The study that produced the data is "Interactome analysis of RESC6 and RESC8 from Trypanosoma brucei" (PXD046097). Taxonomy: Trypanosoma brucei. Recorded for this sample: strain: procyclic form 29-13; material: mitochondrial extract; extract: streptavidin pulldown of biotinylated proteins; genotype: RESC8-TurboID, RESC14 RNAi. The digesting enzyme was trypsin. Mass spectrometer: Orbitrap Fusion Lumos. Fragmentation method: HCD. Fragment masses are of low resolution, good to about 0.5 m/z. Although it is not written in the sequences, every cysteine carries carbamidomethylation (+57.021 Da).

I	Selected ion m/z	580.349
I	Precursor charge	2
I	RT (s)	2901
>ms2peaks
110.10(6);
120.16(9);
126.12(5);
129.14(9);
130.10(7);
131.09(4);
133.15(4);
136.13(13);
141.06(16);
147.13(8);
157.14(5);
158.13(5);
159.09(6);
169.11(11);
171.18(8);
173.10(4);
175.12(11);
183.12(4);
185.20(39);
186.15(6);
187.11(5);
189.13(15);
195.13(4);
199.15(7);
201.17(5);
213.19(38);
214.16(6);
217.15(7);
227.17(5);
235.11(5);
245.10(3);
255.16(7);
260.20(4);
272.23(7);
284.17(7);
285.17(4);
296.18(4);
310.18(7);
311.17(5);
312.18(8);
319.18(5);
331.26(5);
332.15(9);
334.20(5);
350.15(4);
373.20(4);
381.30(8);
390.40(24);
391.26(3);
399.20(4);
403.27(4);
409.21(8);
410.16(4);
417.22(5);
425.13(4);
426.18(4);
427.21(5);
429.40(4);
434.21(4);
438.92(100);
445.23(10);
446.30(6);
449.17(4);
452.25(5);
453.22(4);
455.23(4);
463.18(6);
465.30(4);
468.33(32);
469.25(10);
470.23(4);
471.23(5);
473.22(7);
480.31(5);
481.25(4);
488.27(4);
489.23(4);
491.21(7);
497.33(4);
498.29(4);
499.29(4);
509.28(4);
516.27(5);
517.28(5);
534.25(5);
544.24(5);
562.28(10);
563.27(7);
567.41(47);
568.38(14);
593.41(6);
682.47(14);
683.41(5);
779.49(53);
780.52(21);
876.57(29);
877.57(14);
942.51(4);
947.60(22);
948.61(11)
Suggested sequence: LVAPPDVPVPR 99%
Elemental formula: C54H90N14O14 | Bonds covered: 8 of 10 | Measured neutral mass: 1158.683 Da | Residues whose order the peaks leave open: L1-V2, P8-V9
Identified fragments: y(1)+ 175.12, y(2)+ 272.23, y(4)+ 468.33, y(5)+ 567.41, y(6)+ 682.47, y(7)+ 779.49, y(7)++ 390.40, y(8)+ 876.57, y(8)++ 438.92, y(9)+ 947.60, b(2)+ 213.19, b(4)+ 381.30, b(6)+ 593.41, y(1)-H2O+ 157.14, y(1)-NH3+ 158.13, y(2)-NH3+ 255.16, b(2)-H2O+ 195.13, a(2)+ 185.20, y(4)+ 13C 469.25, y(5)+ 13C 568.38, y(6)+ 13C 683.41, y(7)+ 13C 780.52, y(8)+ 13C 877.57, y(9)+ 13C 948.61